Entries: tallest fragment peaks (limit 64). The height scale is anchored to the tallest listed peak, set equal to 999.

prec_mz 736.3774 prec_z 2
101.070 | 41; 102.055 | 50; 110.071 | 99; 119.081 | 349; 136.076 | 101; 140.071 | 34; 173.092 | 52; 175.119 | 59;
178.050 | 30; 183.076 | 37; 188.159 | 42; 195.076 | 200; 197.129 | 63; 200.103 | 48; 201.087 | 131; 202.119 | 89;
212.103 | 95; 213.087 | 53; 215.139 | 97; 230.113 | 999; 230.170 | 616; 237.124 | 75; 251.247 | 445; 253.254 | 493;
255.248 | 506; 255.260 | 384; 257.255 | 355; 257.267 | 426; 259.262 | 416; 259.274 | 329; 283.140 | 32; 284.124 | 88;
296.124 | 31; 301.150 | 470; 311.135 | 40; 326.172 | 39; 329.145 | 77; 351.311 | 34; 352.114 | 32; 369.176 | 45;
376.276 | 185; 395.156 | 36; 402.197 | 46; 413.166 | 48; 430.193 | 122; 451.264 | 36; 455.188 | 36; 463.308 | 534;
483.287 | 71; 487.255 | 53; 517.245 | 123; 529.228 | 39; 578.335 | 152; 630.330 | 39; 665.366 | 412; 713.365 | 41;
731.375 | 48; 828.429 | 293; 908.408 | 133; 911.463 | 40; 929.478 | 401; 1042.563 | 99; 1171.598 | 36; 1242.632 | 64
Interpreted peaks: 376.276 (y1 +K(tmt)), 463.308 (y2 +S), 578.335 (y3 +D), 665.366 (y4 +S), 828.429 (y5 +Y), 929.478 (y6 +T), 1042.563 (y7 +I), 1171.598 (y8 +E), 1242.632 (y9 +A), 230.113 (b2 +TQ), 301.150 (b3 +A), 430.193 (b4 +E), 911.463 (y6-18), 212.103 (b2-18), 213.087 (b2-17), 283.140 (b3-18), 284.124 (b3-17), 413.166 (b4-17), 202.119 (a2), 402.197 (a4), 173.092 (internal-AE-28), 183.076 (internal-AE-18), 197.129 (internal-IT-18), 200.103 (internal-QA), 201.087 (internal-AE), 215.139 (internal-IT), 311.135 (internal-QAE-18), 329.145 (internal-QAE), 101.070 (imm(Q)), 102.055 (imm(E)), 136.076 (imm(Y)), 230.170 (tag ion)
Candidate sequences:
1) TQAEITYSDSK(tmt) - almost certain, 99%
Calculated mass: 1470.7405 Da
Intensity explained: 52%
Bond coverage: 9 of 10
Order not fixed by the main ion series: T1-Q2

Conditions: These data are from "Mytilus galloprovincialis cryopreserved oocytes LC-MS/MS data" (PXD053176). The sample material stems from Mytilus galloprovincialis. Conditions of this sample: material: oocytes; multiplexed conditions: seawater control, DMSO 1.5 M, ethylene glycol 1.5 M, each cryoprotectant with flash freezing or monitored slow freezing; fraction: 1. Peptides were produced with trypsin as the protease. Source instrument: LTQ Orbitrap Elite.